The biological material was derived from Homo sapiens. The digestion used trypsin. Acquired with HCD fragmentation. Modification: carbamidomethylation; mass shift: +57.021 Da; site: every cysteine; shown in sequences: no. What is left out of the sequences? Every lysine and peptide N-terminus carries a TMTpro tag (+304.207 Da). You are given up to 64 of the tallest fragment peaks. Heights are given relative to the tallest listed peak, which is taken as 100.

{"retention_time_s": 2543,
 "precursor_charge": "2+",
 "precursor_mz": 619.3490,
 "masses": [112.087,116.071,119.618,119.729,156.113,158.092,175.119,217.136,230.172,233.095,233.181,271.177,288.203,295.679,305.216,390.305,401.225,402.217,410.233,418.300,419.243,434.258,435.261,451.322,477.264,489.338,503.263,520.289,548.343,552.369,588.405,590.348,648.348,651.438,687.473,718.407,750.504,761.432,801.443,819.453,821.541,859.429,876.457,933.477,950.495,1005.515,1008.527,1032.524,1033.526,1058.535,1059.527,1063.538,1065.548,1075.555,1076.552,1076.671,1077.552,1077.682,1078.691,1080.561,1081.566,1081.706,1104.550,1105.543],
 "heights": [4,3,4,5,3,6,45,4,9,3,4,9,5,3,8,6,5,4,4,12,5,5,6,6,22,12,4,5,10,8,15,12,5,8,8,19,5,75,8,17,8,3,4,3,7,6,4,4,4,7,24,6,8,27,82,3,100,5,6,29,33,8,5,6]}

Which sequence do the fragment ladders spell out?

Precursor: m/z 619.3490; charge: 2+; neutral mass: 1236.683 Da.

From the C-terminus, the y series, with water plus one proton (19.018) as its origin:
y1 175.119: +156.101 = R
y2 288.203: +113.084 = L/I
y3 419.243: +131.040 = M
y4 520.289: +101.046 = T
y5 648.348: +128.059 = Q
y6 761.432: +113.084 = L/I
y7 876.457: +115.025 = D
Beyond the last y ion, up to the whole peptide (MH+): 361.23 = G with the terminal +304.21

b series from the N-terminal end, starting value H+ (1.007):
b2 477.264: +476.257 = a gap that fits D + G, after taking off the terminal +304.21 (order open)
b3 590.348: +113.084 = L/I
b4 718.407: +128.059 = Q
b5 819.453: +101.046 = T
b6 950.495: +131.042 = M
Spacing between the final b ion and MH+ minus water: 269.19 = a gap that fits L/I + R (order open)

The peptide comes out as GDLQTMLR, calculated mass 1236.682 Da. The steps do not tell L from I, so the letters chosen there are not shown by the ladders.

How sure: almost certain, 99%
Peaks accounted for: imm(R-NH3) at 112.087; y1-NH3 at 158.092; y1 at 175.119; y2-NH3 at 271.177; y2 at 288.203; cleaved tag at 305.216; y3-NH3 at 402.217; y3 at 419.243; b2 at 477.264; y4-NH3 at 503.263; y4 at 520.289; b3 at 590.348; y5 at 648.348; b4 at 718.407; y6 at 761.432; b5-H2O at 801.443; b5 at 819.453; y7-NH3 at 859.429; y7 at 876.457; b6-NH3 at 933.477; b6 at 950.495